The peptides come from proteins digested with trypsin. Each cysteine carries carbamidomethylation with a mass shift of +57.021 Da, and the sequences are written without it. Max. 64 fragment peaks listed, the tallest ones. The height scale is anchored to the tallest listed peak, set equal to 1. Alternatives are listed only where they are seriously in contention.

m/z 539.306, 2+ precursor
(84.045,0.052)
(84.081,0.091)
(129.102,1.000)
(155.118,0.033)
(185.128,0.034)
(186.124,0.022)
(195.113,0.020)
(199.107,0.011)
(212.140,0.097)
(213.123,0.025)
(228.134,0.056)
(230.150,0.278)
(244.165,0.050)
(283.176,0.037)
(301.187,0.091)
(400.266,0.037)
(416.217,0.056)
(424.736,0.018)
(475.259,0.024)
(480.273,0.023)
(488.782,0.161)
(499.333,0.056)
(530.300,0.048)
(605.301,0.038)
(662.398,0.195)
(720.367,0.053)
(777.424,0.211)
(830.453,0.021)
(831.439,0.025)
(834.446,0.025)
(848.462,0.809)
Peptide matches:
1. TKADYVRPK, 0.99
Modified residues: none
Bonds covered: 7 of 8
Protein match: Calcium-activated chloride channel regulator 1 (CLCA1, A8K7I4)
Residues whose order the peaks leave open: P8-K9
Labelled peaks:
y_1-H2O	129.102
y_7	848.462
b_2	230.150
y_6	777.424
y_5	662.398
y_8^2+	488.782
b_2-H2O	212.140
b_3	301.187
immonium K-NH3	84.081
y_4	499.333
b_4	416.217
y_2	244.165
p-H2O^2+	530.300
b_3-H2O	283.176
y_3	400.266
b_2-NH3	213.123
y_7-NH3	831.439
b_7	834.446
y_8-NH3^2+	480.273
y_7-H2O	830.453
y_7^2+	424.736